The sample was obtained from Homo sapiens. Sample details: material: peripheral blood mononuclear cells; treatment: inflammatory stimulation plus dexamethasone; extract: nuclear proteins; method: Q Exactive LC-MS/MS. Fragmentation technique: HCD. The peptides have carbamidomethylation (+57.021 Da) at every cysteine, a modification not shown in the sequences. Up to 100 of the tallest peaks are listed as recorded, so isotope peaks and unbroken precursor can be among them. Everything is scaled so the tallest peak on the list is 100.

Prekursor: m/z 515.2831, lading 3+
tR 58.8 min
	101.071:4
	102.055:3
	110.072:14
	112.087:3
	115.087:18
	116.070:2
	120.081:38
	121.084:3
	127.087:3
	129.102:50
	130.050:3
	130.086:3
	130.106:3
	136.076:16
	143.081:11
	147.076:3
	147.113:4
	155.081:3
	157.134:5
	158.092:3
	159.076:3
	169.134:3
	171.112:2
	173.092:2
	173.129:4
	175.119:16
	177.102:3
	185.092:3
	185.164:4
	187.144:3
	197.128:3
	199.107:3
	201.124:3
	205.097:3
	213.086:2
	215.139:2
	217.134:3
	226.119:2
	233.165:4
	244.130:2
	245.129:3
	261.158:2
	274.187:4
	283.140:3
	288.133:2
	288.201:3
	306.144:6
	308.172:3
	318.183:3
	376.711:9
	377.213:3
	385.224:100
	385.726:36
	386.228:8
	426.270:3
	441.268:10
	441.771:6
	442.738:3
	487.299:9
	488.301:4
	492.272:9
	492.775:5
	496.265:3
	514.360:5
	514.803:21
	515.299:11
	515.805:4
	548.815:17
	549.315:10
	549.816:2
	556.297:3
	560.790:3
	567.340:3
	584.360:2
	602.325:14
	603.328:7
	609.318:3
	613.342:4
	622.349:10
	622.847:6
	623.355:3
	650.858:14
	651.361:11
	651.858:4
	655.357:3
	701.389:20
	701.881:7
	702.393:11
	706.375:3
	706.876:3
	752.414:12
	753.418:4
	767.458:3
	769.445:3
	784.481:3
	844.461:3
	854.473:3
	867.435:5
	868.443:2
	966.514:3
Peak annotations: 175.119 = y1 +R, 769.445 = y6, 385.224 = y6^2, 442.738 = y7^2 +D, 492.272 = y8^2 +V, 548.815 = y9^2 +L, 622.349 = y10^2 +F, 650.858 = y11^2 +G, 701.389 = y12^2 +T, 143.081 = b2 +AA, 244.130 = b3 +T, 158.092 = y1-NH3, 556.297 = y4-NH3, 655.357 = y5-NH3, 752.414 = y6-NH3, 376.711 = y6-NH3^2, 867.435 = y7-NH3, 966.514 = y8-NH3, 613.342 = y10-H2O^2, 226.119 = b3-H2O, 283.140 = b4-H2O, 115.087 = a2, 155.081 = internal AT-H2O, 159.076 = internal TG, 169.134 = internal PV-CO, 173.092 = internal AT, 177.102 = internal GF-CO, 185.092 = internal DP-CO, 197.128 = internal PV, 205.097 = internal GF, 213.086 = internal DP, 233.165 = internal FL-CO, 261.158 = internal FL, 288.133 = internal TGF-H2O, 306.144 = internal TGF, 318.183 = internal GFL, 101.071 = immonium Q, 112.087 = immonium R-NH3, 120.081 = immonium F, 121.084 = immonium F iso1, 377.213 = y6-NH3^2 iso1, 385.726 = y6^2 iso1, 386.228 = y6^2 iso2, 492.775 = y8^2 iso1, 549.315 = y9^2 iso1, 549.816 = y9^2 iso2, 622.847 = y10^2 iso1, 651.361 = y11^2 iso1, 651.858 = y11^2 iso2, 753.418 = y6-NH3 iso1, 868.443 = y7-NH3 iso1
Putative peptide: AATGFLVDPVRNQR (0.99)
Mods: none
Elemental formula: C67H110N22O20
Calculated monoisotopic mass: 1542.8267 Da
Mass error: +0.5 ppm
Matched intensity: 61%
Bonds covered: 8 of 13
Source protein: Plectin (PLEC, Q15149)
Position in protein: 3530-3543
Precursor neutral mass: 1542.827 Da
Order not shown by the fragments: P9-Q13